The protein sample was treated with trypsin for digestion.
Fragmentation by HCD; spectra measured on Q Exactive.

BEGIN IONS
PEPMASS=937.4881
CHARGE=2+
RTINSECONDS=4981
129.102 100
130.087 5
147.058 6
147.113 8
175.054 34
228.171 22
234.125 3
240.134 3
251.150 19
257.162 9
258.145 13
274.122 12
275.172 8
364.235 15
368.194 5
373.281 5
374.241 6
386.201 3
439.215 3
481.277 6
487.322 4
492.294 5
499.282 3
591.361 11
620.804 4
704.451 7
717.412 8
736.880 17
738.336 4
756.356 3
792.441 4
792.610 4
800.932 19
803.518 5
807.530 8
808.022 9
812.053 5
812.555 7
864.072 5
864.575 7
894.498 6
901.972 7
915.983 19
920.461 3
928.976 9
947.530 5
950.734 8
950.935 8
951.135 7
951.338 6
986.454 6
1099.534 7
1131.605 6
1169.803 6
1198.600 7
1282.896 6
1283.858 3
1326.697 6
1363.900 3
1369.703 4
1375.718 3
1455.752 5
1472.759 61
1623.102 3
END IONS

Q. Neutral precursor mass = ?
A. Result 1872.962 Da; calc: (m/z − 1.00728) × 2.

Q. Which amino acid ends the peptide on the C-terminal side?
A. Lysine, written K.

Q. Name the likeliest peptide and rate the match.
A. [Carbamyl]-MVKPGAENSTVTELVQK, probability 0.85

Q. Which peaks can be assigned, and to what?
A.
129.10	y1-18
130.09	y1-17
147.06	a1
147.11	y1
175.05	b1
257.16	y2-18
258.15	y2-17
274.12	b2
275.17	y2
374.24	y3
487.32	y4
620.80	b12-18^2
717.41	y6
736.88	y14^2
800.93	y15^2
928.98	parent-17^2
1375.72	y13
1472.76	y14

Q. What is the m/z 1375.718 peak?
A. Ion: y13. m/z: 1375.718. Corresponds to the last 13 residues (GAENSTVTELVQK), charge 1+.